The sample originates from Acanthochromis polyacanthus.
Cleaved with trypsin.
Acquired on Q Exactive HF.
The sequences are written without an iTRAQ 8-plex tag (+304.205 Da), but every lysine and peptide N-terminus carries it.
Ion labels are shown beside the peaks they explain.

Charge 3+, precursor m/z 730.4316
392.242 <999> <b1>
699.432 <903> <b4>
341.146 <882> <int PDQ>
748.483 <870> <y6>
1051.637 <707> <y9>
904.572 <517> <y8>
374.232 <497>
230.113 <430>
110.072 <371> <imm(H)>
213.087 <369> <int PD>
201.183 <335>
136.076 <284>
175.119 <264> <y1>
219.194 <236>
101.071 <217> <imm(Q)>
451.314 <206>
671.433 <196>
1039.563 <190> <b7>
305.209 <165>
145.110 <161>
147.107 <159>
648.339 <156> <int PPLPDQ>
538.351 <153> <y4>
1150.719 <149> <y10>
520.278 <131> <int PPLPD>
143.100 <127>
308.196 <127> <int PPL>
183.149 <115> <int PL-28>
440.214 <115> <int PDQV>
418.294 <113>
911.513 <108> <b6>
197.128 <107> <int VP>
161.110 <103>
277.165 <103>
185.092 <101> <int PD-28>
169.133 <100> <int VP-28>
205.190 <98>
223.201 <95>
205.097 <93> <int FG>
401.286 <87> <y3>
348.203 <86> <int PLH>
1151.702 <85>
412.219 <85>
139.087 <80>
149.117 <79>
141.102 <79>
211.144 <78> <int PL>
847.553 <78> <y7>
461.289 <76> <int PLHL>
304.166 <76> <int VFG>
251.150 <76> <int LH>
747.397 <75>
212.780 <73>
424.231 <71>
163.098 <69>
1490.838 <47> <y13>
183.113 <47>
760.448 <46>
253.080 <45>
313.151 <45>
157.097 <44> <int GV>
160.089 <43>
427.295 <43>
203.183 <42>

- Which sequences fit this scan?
  SPPLPDQVFGVPLHLLR
Confidence: 0.99

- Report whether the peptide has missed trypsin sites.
  It has none.